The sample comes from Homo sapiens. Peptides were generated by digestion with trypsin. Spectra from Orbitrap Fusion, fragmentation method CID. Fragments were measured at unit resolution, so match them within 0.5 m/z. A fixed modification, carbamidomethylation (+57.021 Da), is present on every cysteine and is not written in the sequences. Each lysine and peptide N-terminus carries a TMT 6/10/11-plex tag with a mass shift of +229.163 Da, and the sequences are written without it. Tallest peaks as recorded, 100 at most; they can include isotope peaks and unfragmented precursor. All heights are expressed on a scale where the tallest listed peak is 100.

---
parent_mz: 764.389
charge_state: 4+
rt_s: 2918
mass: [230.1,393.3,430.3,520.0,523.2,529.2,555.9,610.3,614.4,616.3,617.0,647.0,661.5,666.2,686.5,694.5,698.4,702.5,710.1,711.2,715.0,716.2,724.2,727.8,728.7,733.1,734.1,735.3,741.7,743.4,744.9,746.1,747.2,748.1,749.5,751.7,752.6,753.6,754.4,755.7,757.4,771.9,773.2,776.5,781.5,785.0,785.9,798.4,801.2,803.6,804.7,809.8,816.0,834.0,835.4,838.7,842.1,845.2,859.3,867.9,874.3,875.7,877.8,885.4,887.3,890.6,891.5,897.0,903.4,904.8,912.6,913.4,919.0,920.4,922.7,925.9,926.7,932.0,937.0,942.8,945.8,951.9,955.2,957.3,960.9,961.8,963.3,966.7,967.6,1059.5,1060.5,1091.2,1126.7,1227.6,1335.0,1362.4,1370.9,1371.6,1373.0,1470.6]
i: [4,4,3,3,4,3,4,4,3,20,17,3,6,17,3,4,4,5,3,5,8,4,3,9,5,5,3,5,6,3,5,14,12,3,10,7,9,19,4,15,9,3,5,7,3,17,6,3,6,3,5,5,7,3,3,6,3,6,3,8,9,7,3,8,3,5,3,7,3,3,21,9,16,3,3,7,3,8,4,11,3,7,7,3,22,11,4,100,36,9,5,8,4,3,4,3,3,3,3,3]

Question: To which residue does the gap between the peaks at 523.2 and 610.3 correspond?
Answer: It works out to 87.1, which fits serine (S) (residue mass 87.0).

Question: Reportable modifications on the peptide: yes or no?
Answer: No.

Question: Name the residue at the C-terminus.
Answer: Arginine, i.e. R.

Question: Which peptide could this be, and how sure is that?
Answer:
1. AETGNTAKPTRPPSESSSSTSSSSSR 0.99

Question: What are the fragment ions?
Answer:
- b2, 430.3
- y5, 523.2
- y6, 610.3
- b8^2, 616.3
- b15^3, 666.2
- y19^3, 727.8
- y15^2, 735.3
- y8, 798.4
- b7, 874.3
- y9, 885.4
- b13^2, 890.6
- y18^2, 912.6
- y25^3, 919.0
- b25^3, 960.9
- y11, 1059.5
- y11 M+1, 1060.5
- y19^2, 1091.2
- y20^2, 1126.7

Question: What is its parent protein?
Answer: Neuron navigator 3 (NAV3, Q8IVL0), residues 1854 to 1879.